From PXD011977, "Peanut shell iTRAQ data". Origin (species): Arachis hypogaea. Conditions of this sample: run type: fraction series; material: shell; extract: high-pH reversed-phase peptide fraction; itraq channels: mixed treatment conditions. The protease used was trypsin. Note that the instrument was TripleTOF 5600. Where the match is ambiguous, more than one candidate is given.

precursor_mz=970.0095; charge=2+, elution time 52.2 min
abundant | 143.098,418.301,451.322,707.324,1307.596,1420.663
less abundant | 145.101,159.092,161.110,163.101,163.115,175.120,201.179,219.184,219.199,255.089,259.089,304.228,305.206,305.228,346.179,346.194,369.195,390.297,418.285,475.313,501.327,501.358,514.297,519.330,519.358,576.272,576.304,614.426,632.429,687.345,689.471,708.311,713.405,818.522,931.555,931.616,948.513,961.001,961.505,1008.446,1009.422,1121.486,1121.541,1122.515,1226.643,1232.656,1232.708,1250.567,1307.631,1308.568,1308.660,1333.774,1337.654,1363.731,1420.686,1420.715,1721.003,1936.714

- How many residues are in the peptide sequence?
  The peptide is 14 residues long.

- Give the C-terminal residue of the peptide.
  R (arginine).

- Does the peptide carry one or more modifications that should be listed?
  Yep: an iTRAQ 8-plex tag on the N-terminus.

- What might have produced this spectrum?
  * [+304.2054]-LTLGEIWDMTEGNR [firm]

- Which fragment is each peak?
  175.12 (y_1), 346.18 (y_3), 576.27 (y_5), 707.32 (y_6), 1121.49 (y_9), 1250.57 (y_10), 1420.66 (y_12), 418.30 (b_1), 632.43 (b_3), 1363.73 (b_9), 501.33 (b_2-H2O), 614.43 (b_3-H2O), 390.30 (a_1), 961.00 (precursor-H2O++), 159.09 (imm. W), 961.51 (precursor-H2O++ iso1)

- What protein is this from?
  Peroxygenase (Ahy_B09g098228, A0A444XQT1), residues 168 to 181; number of other genes with the same peptide: 1.

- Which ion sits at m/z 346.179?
  The ion y_3 gives the peak at m/z 346.179; it corresponds to the last 3 residues (GNR), charge 1+.

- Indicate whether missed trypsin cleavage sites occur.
  No, none.